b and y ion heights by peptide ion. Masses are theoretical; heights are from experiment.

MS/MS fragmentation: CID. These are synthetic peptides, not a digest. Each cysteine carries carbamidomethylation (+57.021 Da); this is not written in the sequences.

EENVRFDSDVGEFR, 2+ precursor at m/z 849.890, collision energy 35
259.092 1 b2
322.187 28 y2
373.135 1 b3
405.193 1 y7++
451.230 1 y3
472.204 1 b4
489.220 1 b8++
508.251 4 y4
536.241 1 y9++
546.733 1 b9++
596.267 1 b10++
607.320 100 y5
614.291 1 y10++
624.778 1 b11++
628.305 4 b5
663.826 3 y11++
689.299 1 b12++
720.847 28 y12++
722.347 3 y6
775.373 2 b6
785.368 28 y13++
809.379 50 y7
890.400 50 b7
924.406 8 y8
977.432 2 b8
1071.474 15 y9
1092.459 92 b9
1191.528 5 b10
1227.575 1 y10
1248.549 4 b11
1326.644 1 y11
1377.592 27 b12
1440.687 1 y12
1524.660 4 b13

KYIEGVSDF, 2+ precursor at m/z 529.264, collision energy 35
166.086 18 y1
281.113 9 y2
292.166 2 b2
296.160 1 b5++
345.695 1 b6++
368.145 48 y3
389.211 1 b7++
405.250 17 b3
446.724 3 b8++
467.214 2 y4
534.292 2 b4
591.314 3 b5
653.278 18 y6
690.382 100 b6
766.362 2 y7
777.414 12 b7
892.441 25 b8
929.425 1 y8

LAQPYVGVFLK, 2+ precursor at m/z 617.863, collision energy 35
185.128 3 b2
260.197 1 y2
282.181 1 y5++
313.187 21 b3
331.715 1 y6++
407.265 9 y3
410.240 1 b4
413.247 3 y7++
461.773 2 y8++
506.334 2 y4
525.803 41 y9++
563.355 17 y5
573.303 1 b5
662.424 4 y6
672.372 5 b6
729.393 1 b7
825.487 3 y7
828.461 4 b8
922.540 100 y8
975.530 1 b9
1050.598 6 y9
1088.614 2 b10
1121.635 1 y10